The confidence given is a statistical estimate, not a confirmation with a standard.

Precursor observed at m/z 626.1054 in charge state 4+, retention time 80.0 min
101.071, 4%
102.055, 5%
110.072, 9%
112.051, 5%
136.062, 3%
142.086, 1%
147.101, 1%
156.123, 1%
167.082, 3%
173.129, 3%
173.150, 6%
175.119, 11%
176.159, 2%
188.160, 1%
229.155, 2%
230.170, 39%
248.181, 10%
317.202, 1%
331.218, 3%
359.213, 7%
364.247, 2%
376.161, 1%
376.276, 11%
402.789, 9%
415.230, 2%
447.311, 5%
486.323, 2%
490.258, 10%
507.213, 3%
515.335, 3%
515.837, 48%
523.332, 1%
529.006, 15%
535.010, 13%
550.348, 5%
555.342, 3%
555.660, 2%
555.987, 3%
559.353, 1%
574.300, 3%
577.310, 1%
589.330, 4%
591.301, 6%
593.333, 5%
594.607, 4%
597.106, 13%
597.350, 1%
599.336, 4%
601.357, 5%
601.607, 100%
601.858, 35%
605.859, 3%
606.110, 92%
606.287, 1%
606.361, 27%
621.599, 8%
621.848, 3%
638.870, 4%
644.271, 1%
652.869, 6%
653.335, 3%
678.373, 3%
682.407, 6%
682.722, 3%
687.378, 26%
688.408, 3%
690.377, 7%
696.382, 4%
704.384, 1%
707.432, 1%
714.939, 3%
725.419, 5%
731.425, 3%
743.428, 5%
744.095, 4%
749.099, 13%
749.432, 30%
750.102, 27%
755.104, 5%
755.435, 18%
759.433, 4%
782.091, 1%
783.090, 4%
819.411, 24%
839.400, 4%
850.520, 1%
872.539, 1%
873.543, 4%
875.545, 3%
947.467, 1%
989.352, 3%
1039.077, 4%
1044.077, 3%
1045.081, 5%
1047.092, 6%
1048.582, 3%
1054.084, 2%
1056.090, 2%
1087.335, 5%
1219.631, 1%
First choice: (+229.16)-EMTLDQK(+229.16)S(+79.97)PEK(+229.16)AK(+229.16) - 0.99
Modifications: a TMT 6/10/11-plex tag on the N-terminus, a TMT 6/10/11-plex tag on K7, phosphorylation on S8, a TMT 6/10/11-plex tag on K11 and a TMT 6/10/11-plex tag on K13
Theoretical neutral mass: 2500.3784 Da
Precursor mass error: +5.6 ppm
Cleavages seen: 11 of 12
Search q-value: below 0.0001
From protein: Microtubule-associated protein 1A (Map1a, Q9QYR6)
Taxon: Mus musculus
Observed mass: 2500.392 Da
Assigned peaks: y1 376.276, y2 447.311, y3^2+ 402.789, y5^2+ 515.837, y6^2+ 599.336, b1 359.213, b2 490.258, b3 591.301, b4 704.384, b5 819.411, b6 947.467, b7^2+ 652.869, y6-98^2+ 550.348, y9-98^2+ 850.520, b8-98^2+ 687.378, a1 331.218, precursor-98^4+ 601.607, precursor-18^4+ 621.599, precursor-17^4+ 621.848, Q immonium 101.071, E immonium 102.055, cleaved tag 230.170, precursor-98^4+ M+1 601.858

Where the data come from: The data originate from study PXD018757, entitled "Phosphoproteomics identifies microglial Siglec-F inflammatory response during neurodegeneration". Taxonomy: Mus musculus. Experimental condition: method: TMT labelled, phosphopeptide enrichment, LC-MS/MS. Protein cleavage by trypsin. Peptides were fragmented with HCD.